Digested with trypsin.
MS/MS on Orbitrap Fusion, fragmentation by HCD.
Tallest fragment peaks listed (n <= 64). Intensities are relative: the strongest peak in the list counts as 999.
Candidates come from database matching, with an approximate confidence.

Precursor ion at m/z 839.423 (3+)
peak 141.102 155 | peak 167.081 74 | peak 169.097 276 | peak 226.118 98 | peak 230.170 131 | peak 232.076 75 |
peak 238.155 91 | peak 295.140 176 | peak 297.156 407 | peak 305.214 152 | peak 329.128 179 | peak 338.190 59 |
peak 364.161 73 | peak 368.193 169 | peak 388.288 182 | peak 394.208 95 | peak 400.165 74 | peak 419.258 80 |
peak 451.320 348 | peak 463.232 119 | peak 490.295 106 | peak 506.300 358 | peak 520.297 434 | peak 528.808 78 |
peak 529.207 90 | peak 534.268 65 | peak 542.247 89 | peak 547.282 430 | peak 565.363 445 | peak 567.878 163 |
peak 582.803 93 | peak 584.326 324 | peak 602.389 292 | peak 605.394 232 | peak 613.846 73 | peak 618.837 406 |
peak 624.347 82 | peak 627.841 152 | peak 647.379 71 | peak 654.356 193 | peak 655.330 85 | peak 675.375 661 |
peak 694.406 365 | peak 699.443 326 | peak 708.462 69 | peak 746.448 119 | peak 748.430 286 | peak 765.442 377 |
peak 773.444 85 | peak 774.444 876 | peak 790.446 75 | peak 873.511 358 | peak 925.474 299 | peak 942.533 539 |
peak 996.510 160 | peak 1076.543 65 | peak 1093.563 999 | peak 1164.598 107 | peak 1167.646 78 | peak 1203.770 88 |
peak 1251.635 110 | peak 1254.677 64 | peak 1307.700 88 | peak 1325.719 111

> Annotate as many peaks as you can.
  141.102 int(AP-CO)
  169.097 int(AP)
  226.118 int(PQ)
  232.076 int(AC[+57.0215])
  305.214 tag ion
  329.128 int(PAC[+57.0215])
  400.165 int(APAC[+57.0215])
  419.258 b1
  451.320 y1
  490.295 b2
  529.207 int(PAC[+57.0215]AE)
  547.282 y7^2
  565.363 y2
  582.803 y8^2
  647.379 a4
  675.375 b4
  694.406 y3
  746.448 a5
  765.442 y4
  774.444 b5
  873.511 b6
  925.474 y5
  942.533 b7-H3PO4
  996.510 y6
  1076.543 y7-NH3
  1093.563 y7
  1164.598 y8
  1167.646 b9-H3PO4
  1251.635 y9
  1254.677 b10-H3PO4
  1325.719 b11-H3PO4

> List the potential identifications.
1. [+304.2071]-NAGQVVS[+79.9663]PQSAPAC[+57.0215]AENK[+304.2071] (confidence 0.99)

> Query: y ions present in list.
y1, y2, y3, y4, y5, y6, y7, y8 and y9.

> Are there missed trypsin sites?
The peptide contains none.

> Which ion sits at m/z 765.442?
m/z 765.442 is labelled y4, which refers to the last 4 residues (AENK), charge 1+.